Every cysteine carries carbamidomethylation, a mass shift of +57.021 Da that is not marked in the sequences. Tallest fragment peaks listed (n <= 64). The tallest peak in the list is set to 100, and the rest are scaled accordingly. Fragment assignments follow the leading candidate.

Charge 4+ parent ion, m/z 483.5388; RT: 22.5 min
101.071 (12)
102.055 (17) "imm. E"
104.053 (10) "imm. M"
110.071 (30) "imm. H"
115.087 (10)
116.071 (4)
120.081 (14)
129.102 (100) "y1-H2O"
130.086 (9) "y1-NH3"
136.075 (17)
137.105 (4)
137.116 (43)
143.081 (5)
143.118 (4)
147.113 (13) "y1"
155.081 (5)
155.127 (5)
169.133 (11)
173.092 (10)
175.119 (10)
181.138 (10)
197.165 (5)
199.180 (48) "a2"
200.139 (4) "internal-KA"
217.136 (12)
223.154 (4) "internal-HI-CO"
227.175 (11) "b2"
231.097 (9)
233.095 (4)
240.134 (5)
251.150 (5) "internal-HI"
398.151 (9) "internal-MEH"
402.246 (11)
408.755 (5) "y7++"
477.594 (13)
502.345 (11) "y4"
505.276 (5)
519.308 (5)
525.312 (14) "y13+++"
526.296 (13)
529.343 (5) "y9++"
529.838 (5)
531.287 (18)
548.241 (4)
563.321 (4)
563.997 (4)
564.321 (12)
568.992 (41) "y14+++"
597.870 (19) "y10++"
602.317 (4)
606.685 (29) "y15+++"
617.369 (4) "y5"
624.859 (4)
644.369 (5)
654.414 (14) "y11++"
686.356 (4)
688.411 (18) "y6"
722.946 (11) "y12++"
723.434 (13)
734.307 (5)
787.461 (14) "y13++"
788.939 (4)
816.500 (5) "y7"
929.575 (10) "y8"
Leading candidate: ILMEHIHKLKADKARK
P(correct): 99%
Modified residues: none
Molecular formula: C86H151N27O21S
Monoisotopic mass: 1930.1299 Da
Precursor mass error: -1.9 ppm
Protein: Large ribosomal subunit protein eL19 (RPL19, P84098)
Order not shown by the fragments: K13-R15

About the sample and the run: The analysed material came from Homo sapiens. Sample details: material: cell lysate; method: SILAC, Q Exactive; silac pair: MCF-10A vs MCF-7. The digesting enzyme was trypsin. The peptide ions were fragmented by HCD.